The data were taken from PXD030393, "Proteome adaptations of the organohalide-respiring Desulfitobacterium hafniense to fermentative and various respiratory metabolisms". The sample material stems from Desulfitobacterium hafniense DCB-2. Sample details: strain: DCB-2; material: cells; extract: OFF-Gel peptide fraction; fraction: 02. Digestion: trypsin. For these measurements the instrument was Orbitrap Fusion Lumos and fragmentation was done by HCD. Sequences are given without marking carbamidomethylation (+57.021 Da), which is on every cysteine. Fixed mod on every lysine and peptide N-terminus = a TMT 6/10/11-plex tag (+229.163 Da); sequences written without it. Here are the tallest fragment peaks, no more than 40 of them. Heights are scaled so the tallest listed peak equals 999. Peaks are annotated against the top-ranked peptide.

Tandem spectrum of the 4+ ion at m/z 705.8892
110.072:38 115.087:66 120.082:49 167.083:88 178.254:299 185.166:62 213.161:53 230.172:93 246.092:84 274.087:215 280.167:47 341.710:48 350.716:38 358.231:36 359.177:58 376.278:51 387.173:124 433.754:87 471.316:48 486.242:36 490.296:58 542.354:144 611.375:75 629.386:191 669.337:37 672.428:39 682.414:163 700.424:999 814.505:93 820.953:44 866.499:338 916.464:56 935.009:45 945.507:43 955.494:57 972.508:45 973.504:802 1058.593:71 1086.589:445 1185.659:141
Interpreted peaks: y5+ = 669.337; b13++ = 820.953; b15++ +VE = 935.009; b5-H2O+ = 814.505; b9-NH3++ = 611.375; imm H = 110.072; imm F = 120.082; intact tag = 230.172
Peptide call: FLLTQGVLHTGDEVEALVDEHLR
Chance of being right: 0.60